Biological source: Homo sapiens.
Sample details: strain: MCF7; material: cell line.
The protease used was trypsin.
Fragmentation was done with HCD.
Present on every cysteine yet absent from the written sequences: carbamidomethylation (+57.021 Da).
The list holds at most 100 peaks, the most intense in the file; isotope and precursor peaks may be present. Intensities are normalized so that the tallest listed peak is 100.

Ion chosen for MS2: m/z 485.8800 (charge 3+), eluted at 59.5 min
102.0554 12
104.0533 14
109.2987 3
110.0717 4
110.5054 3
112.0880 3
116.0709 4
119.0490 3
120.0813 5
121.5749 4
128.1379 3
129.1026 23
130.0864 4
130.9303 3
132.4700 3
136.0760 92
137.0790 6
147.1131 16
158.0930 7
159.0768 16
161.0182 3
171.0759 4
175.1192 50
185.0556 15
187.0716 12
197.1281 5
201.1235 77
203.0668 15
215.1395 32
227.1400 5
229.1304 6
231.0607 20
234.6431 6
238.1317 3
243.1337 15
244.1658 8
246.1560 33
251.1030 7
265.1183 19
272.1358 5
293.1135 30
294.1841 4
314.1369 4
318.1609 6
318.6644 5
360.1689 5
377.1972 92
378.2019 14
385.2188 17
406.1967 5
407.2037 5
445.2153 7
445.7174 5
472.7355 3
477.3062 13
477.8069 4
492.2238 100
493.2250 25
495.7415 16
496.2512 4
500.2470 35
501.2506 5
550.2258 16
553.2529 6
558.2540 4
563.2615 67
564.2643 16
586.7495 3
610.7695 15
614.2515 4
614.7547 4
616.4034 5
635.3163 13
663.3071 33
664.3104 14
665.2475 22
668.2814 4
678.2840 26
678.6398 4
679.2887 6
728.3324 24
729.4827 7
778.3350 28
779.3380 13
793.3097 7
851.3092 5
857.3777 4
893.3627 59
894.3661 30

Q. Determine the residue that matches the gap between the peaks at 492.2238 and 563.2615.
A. Observed difference: 71.0377. Matching residue: alanine (A). Residue mass: 71.0371.

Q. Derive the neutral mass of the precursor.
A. The calculation (m/z − 1.00728) × 3 returns 1454.618 Da.

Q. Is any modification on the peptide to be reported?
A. Yep: deamidation on N6.

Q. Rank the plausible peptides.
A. DIRDYN[Deamidated]DADMAR
Assignment confidence: almost certain
Alternative assignments: nothing close

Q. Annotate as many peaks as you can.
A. M immonium 104.0533; R-NH3 immonium 112.0880; Y immonium 136.0760; Y immonium 13C 137.0790; y1-NH3 158.0930; int. DA-CO 159.0768; y1 175.1192; int. DA 187.0716; a2 201.1235; int. N[Deamidated]D-CO 203.0668; y2-NH3 229.1304; int. N[Deamidated]D 231.0607; y2 246.1560; int. RD 272.1358; y3-NH3 360.1689; y3 377.1972; y3 13C 378.2019; b3 385.2188; y4 492.2238; y4 13C 493.2250; b4 500.2470; b4 13C 501.2506; int. RDYN[Deamidated] 550.2258; y5 563.2615; y5 13C 564.2643; y10^2 614.2515; y10^2 13C 614.7547; a5 635.3163; b5 663.3071; b5 13C 664.3104; y6 678.2840; y6 13C 679.2887; b6 778.3350; b6 13C 779.3380; y7 793.3097; b7 893.3627; b7 13C 894.3661

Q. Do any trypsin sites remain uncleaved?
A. The missed-cleavage count is 1, with no cut after R3.